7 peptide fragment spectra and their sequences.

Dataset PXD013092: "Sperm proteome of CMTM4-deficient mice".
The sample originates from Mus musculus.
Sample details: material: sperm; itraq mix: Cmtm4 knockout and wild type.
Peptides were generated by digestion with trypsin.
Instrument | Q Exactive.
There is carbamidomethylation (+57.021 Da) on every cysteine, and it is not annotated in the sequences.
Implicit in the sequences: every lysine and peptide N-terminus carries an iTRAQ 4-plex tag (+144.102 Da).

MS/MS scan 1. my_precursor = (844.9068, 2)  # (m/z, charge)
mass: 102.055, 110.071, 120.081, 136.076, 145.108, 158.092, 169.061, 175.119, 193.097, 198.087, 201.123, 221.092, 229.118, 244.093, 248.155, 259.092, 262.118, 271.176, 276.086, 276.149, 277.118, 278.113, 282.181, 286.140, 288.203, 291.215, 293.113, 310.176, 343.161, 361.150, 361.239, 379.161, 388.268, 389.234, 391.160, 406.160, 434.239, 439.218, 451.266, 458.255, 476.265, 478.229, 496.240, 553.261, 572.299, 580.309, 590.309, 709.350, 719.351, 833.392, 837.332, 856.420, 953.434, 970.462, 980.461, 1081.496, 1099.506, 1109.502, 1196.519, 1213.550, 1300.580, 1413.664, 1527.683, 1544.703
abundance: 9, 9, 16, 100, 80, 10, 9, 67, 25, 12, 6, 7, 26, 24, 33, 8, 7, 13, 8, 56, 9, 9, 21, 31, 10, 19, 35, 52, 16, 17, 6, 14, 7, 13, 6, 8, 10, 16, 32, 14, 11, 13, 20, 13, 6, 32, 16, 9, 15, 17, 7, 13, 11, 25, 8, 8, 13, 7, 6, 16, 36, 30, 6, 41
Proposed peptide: MLSNENFEEYLR - 99%
PTMs: only the fixed ones; Protein: Retinol-binding protein 1 (Rbp1, Q00915); Position in protein: 11-22; Precursor neutral mass: 1687.799 Da
Fragment assignments: {"102.055": "immonium E", "120.081": "immonium F", "136.076": "immonium Y", "145.108": "cleaved tag", "158.092": "y1-NH3", "175.119": "y1", "201.123": "internal LS", "244.093": "internal NE", "248.155": "a1", "259.092": "internal EE", "262.118": "internal NF", "271.176": "y2-NH3", "276.149": "b1", "277.118": "internal FE", "288.203": "y2", "293.113": "internal EY", "361.239": "a2", "389.234": "b2", "391.160": "internal ENF", "406.160": "internal FEE", "434.239": "y3-NH3", "451.266": "y3", "458.255": "b3-H2O", "476.265": "b3", "572.299": "b4-H2O", "580.309": "y4", "590.309": "b4", "709.350": "y5", "719.351": "b5", "833.392": "b6", "856.420": "y6", "953.434": "y7-NH3", "970.462": "y7", "980.461": "b7", "1081.496": "y8-H2O", "1099.506": "y8", "1109.502": "b8", "1196.519": "y9-NH3", "1213.550": "y9", "1300.580": "y10", "1413.664": "y11"}

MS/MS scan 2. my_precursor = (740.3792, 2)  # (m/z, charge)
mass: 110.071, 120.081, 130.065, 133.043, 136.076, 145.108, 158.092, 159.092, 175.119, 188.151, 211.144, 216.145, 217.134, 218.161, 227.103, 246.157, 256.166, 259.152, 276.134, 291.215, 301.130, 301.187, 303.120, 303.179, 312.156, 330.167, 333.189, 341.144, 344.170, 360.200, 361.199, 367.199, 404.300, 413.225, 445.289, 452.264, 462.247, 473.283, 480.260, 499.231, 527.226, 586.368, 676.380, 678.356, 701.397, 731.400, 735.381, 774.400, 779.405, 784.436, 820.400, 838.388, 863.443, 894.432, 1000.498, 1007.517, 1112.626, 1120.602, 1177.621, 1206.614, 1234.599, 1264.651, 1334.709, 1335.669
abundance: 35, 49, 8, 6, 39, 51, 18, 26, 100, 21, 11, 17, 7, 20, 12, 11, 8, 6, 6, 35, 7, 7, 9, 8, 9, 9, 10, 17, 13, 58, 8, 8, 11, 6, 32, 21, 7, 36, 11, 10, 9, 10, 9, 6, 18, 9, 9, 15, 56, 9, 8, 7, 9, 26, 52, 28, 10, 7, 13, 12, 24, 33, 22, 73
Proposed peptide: TSFPENWLWR - 99%
PTMs: only the fixed ones; Precursor neutral mass: 1478.744 Da
Fragment assignments: {"120.081": "immonium F", "145.108": "cleaved tag", "158.092": "y1-NH3", "159.092": "immonium W", "175.119": "y1", "218.161": "a1", "246.157": "b1", "333.189": "b2", "341.144": "internal PEN", "344.170": "y2-NH3", "361.199": "y2", "452.264": "a3", "462.247": "b3-H2O", "480.260": "b3", "527.226": "internal PENW", "774.400": "y5", "820.400": "b6", "1000.498": "y7", "1234.599": "y9"}

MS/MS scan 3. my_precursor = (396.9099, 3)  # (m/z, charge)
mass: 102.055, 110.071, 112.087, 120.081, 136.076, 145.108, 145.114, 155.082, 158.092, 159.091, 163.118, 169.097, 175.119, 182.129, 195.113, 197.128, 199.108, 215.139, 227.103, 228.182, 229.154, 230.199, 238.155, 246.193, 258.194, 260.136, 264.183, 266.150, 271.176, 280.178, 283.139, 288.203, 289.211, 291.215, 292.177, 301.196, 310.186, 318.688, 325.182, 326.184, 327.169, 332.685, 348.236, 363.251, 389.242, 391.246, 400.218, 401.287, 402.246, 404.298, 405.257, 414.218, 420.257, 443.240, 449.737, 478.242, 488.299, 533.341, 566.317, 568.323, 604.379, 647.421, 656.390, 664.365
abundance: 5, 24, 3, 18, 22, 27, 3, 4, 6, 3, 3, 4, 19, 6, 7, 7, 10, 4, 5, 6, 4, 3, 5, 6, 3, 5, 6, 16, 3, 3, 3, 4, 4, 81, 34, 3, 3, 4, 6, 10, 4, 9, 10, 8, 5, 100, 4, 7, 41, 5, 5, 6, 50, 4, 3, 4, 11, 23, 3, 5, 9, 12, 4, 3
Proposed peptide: FVPPALEK - 90%
PTMs: only the fixed ones; Protein: NAD(P)H-hydrate epimerase (Naxe, Q8K4Z3); Position in protein: 256-263; Precursor neutral mass: 1187.708 Da
Fragment assignments: {"102.055": "immonium E", "120.081": "immonium F", "145.108": "cleaved tag", "169.097": "internal PA", "195.113": "internal PP", "197.128": "internal VP", "264.183": "a1", "266.150": "internal PPA", "291.215": "y1", "292.177": "b1", "363.251": "a2", "391.246": "b2", "402.246": "y2-H2O", "420.257": "y2", "488.299": "b3", "533.341": "y3", "604.379": "y4", "656.390": "b5"}

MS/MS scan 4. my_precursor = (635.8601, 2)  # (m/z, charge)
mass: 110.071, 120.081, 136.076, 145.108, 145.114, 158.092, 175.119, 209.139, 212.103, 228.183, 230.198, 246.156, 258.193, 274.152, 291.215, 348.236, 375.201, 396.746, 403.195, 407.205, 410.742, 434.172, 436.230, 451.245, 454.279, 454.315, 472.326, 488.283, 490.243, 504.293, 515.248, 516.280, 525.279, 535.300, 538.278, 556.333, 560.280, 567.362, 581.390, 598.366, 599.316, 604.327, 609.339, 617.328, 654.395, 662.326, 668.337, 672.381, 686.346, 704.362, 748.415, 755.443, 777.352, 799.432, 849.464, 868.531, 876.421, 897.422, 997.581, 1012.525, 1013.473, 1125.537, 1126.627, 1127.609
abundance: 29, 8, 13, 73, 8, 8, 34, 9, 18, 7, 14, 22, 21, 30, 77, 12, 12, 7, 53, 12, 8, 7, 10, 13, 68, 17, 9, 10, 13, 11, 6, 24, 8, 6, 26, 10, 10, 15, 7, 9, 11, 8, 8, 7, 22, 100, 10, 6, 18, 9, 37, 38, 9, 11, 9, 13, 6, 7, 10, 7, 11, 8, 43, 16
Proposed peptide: EEITSIYK - 99%
PTMs: only the fixed ones; Protein: GPI inositol-deacylase (Pgap1, Q3UUQ7); Position in protein: 518-525; Precursor neutral mass: 1269.706 Da
Fragment assignments: {"136.076": "immonium Y", "145.108": "cleaved tag", "246.156": "a1", "274.152": "b1", "291.215": "y1", "375.201": "a2", "403.195": "b2", "454.279": "y2", "488.283": "a3", "516.280": "b3", "567.362": "y3", "599.316": "b4-H2O", "617.328": "b4", "654.395": "y4", "686.346": "b5-H2O", "704.362": "b5", "755.443": "y5", "799.432": "b6-H2O", "868.531": "y6"}

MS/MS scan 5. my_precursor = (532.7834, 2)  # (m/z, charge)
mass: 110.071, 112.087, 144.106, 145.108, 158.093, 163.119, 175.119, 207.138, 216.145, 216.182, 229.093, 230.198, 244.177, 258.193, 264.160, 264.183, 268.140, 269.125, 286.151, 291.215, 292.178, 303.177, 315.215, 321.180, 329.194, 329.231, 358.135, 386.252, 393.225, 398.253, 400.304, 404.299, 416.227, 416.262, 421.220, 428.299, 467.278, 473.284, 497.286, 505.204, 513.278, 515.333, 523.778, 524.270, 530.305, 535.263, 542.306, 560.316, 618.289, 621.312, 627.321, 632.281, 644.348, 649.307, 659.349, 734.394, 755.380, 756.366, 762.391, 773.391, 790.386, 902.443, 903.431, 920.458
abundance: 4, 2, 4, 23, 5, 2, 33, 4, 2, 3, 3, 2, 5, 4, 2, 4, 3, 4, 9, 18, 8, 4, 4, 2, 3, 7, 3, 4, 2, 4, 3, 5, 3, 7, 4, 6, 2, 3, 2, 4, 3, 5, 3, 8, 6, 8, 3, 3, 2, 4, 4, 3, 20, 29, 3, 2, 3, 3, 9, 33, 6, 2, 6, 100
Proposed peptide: FENNIQR - 99%
PTMs: only the fixed ones; Protein: Dynein, axonemal, heavy chain 10 (Dnah10, D3YYQ8); Position in protein: 270-276; Precursor neutral mass: 1063.552 Da
Fragment assignments: {"112.087": "immonium R-NH3", "145.108": "cleaved tag", "158.093": "y1-NH3", "175.119": "y1", "229.093": "internal NN", "264.183": "a1", "286.151": "y2-NH3", "292.178": "b1", "303.177": "y2", "358.135": "internal ENN", "393.225": "a2", "398.253": "y3-H2O", "416.262": "y3", "421.220": "b2", "513.278": "y4-NH3", "523.778": "precursor-H2O++", "524.270": "precursor-NH3++", "530.305": "y4", "535.263": "b3", "621.312": "a4", "627.321": "y5-NH3", "632.281": "b4-NH3", "644.348": "y5", "649.307": "b4", "734.394": "a5", "755.380": "y6-H2O", "756.366": "y6-NH3", "762.391": "b5", "773.391": "y6"}

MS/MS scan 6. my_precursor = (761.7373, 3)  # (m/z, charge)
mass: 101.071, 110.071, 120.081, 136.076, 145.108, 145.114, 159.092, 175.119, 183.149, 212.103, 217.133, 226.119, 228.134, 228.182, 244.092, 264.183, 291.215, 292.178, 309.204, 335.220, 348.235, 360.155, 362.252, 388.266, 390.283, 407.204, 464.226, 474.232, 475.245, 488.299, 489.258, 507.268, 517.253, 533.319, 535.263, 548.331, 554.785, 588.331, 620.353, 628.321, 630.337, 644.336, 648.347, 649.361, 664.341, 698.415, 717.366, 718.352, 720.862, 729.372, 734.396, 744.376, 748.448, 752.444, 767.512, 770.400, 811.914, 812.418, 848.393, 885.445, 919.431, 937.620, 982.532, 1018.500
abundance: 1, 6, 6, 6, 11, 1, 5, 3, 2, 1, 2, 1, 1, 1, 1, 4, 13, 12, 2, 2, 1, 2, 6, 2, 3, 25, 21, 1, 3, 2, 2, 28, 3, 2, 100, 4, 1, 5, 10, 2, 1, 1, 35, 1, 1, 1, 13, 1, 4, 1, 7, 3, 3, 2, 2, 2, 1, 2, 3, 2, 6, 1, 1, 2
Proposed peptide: EGTIGDMAVLGITESFQVK - 90%
PTMs: only the fixed ones; Protein: T-complex protein 1 subunit beta (Cct2, P80314); Position in protein: 482-500; Precursor neutral mass: 2282.190 Da
Fragment assignments: {"101.071": "immonium Q", "120.081": "immonium F", "145.108": "cleaved tag", "291.215": "y1", "390.283": "y2", "752.444": "y5", "848.393": "b7", "919.431": "b8", "982.532": "y7", "1018.500": "b9"}

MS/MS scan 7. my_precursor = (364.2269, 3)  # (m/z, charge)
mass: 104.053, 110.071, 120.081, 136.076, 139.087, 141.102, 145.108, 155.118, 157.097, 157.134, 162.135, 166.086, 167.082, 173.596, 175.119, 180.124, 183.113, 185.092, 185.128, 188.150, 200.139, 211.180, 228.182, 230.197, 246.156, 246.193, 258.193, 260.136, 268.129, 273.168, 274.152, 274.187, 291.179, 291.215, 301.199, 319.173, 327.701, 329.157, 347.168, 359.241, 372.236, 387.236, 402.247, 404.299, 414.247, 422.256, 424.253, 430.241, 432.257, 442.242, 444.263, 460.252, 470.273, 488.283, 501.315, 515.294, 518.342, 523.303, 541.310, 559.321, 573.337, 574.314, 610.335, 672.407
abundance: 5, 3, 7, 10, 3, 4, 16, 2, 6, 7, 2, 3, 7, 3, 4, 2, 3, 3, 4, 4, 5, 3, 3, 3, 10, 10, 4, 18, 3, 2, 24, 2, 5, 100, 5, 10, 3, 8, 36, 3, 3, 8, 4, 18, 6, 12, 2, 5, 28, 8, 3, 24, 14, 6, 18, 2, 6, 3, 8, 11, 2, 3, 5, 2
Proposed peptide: DSLINLK - 99%
PTMs: only the fixed ones; Protein: CDGSH iron-sulfur domain-containing protein 2 (Cisd2, Q9CQB5); Position in protein: 68-74; Precursor neutral mass: 1089.659 Da
Fragment assignments: {"145.108": "cleaved tag", "260.136": "b1", "274.187": "y1-NH3", "291.215": "y1", "319.173": "a2", "329.157": "b2-H2O", "347.168": "b2", "404.299": "y2", "432.257": "a3", "442.242": "b3-H2O", "460.252": "b3", "501.315": "y3-NH3", "518.342": "y3", "573.337": "b4"}